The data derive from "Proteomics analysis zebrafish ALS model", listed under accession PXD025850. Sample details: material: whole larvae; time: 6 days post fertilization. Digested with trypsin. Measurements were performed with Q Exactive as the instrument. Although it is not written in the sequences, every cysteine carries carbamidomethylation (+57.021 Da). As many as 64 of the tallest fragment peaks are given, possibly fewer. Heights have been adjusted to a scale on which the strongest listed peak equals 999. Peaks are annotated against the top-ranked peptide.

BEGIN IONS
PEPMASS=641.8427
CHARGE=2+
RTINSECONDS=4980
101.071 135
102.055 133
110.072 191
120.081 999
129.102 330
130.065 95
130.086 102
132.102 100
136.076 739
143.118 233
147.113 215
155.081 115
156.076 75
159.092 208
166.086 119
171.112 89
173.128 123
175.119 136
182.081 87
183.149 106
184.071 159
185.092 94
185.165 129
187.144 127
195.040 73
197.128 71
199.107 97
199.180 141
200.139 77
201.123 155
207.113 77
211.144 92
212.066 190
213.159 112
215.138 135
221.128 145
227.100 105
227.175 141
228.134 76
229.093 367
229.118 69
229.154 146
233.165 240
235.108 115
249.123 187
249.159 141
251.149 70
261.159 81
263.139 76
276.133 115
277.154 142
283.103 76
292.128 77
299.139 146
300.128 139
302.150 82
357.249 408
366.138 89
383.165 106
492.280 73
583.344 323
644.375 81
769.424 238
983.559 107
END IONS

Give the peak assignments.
{"357.249": "y3", "229.093": "b2", "129.102": "y1-H2O", "583.344": "y5", "769.424": "y6", "147.113": "y1", "159.092": "imm. W", "212.066": "b2-NH3", "300.128": "b3", "102.055": "imm. E", "983.559": "y8", "383.165": "b4-H2O", "130.086": "y1-NH3", "283.103": "b3-NH3", "492.280": "y8++"}

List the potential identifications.
- NNATIWPEPLK	99%